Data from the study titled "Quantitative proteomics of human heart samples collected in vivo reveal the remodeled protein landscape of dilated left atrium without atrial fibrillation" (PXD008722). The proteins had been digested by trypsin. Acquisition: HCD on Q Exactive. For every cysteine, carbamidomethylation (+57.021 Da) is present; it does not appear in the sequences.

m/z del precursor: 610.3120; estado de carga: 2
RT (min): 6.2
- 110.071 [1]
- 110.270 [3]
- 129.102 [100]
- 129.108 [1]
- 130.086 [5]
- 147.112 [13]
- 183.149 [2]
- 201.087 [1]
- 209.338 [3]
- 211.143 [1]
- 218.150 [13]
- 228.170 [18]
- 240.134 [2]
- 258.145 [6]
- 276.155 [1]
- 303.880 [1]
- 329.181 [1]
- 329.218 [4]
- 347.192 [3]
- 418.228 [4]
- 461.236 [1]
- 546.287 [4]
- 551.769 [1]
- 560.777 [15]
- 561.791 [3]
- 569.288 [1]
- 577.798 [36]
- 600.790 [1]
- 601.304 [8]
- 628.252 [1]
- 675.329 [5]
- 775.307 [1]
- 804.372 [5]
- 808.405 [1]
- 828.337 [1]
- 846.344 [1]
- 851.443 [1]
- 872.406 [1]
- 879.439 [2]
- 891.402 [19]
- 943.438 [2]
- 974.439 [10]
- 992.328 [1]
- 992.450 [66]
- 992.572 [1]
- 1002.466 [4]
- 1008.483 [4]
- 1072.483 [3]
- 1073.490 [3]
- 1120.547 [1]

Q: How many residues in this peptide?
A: Number of residues: 11.

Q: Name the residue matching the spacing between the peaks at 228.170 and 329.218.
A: The residue matching the gap of 101.048 is threonine (T), residue mass 101.048.

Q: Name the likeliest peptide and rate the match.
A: VKTSEEQAEAK - 0.99

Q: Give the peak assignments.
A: 129.10: y1-H2O, 130.09: y1-NH3, 147.11: y1, 201.09: int(AE), 211.14: b2-NH3, 218.15: y2, 228.17: b2, 329.18: y3-H2O, 329.22: b3, 347.19: y3, 418.23: y4, 546.29: y5, 551.77: y10-H2O^2+, 560.78: y10^2+, 601.30: precursor-H2O^2+, 675.33: y6, 804.37: y7, 891.40: y8, 974.44: y9-H2O, 992.45: y9, 1002.47: b9, 1120.55: y10

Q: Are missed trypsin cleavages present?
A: 1 skipped, after K2.